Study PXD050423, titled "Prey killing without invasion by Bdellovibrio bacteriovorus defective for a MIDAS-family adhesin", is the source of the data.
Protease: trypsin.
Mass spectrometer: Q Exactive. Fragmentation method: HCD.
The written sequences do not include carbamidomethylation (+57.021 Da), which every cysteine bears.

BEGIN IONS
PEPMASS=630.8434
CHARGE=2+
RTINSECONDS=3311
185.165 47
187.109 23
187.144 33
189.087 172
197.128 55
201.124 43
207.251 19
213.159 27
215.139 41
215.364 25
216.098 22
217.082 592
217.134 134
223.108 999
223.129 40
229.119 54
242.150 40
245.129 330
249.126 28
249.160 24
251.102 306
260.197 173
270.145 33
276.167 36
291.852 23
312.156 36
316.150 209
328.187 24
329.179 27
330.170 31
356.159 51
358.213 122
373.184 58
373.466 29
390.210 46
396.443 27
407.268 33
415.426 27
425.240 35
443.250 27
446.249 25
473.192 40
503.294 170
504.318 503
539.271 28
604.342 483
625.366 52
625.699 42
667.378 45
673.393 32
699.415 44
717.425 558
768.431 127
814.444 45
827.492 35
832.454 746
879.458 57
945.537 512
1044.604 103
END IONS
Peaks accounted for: y2 +TR (276.167) | y3 +N (390.210) | y4 +I (503.294) | y5 +T (604.342) | y6 +L (717.425) | y7 +D (832.454) | y8 +L (945.537) | y9 +V (1044.604) | b2 +TD (217.082) | b3 +V (316.150) | y3-NH3 (373.184) | y6-H2O (699.415) | y7-H2O (814.444) | a2 (189.087) | internal VL-CO (185.165) | internal LT-CO (187.144) | internal LT-H2O (197.128) | internal LD-CO (201.124) | internal VL (213.159) | internal LT (215.139) | internal NT (216.098) | internal LD (229.119) | internal DVL (328.187) | internal TIN (329.179) | internal LDLT (443.250)
ID: TDVLDLTINTR
Est. probability: 99%
Alternative assignments: none
Chemical formula: C53H93N15O20
Monoisotopic mass: 1259.6721 Da
Share of listed intensity explained: 54%
Cleavages seen: 8 of 10
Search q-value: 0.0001
Observed mass: 1259.672 Da
Residues whose order the peaks leave open: T1-D2, T10-R11